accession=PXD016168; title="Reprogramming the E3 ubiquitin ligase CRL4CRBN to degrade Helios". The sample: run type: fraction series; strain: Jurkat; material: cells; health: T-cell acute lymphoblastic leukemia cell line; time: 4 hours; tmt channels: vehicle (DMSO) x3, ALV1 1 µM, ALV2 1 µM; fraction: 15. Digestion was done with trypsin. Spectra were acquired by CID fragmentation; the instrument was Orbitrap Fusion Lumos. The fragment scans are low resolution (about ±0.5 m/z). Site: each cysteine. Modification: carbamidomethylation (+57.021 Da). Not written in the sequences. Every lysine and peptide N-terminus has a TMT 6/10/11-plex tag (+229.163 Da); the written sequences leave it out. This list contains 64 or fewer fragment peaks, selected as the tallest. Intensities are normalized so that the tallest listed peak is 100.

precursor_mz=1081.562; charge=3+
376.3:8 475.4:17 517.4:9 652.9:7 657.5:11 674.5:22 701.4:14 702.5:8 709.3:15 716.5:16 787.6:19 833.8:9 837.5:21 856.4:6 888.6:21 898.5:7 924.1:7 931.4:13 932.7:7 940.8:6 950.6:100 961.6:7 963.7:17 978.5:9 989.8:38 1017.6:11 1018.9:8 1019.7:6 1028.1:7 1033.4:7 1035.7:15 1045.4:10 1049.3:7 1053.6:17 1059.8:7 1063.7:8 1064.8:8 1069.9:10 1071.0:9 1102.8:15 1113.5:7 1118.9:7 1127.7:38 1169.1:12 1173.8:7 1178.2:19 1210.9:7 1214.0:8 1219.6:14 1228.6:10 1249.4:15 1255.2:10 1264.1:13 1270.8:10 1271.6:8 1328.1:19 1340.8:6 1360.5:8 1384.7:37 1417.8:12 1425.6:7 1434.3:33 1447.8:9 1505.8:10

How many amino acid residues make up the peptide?
Peptide length = 23 residues.

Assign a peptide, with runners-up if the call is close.
KTDDDAEAICSMCNALTTAQIVK
Est. probability: 99%

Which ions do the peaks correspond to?
376.3 = y1, 475.4 = y2, 716.5 = y4, 787.6 = y5, 888.6 = y6, 989.8 = y7, 1102.8 = y8, 1173.8 = y9, 1447.8 = y11, 833.8 = y13++, 517.4 = b5++, 652.9 = b8++, 1417.8 = b9, 898.5 = b12++, 978.5 = b13++, 1035.7 = b14++, 1127.7 = b16++, 1178.2 = b17++, 1228.6 = b18++, 1264.1 = b19++, 1328.1 = b20++, 1384.7 = b21++, 1434.3 = b22++, 1270.8 = y10-NH3, 1169.1 = b17-H2O++, 1219.6 = b18-H2O++, 1255.2 = b19-H2O++

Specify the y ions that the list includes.
y1, y2, y4, y5, y6, y7, y8, y9, y11 and y13.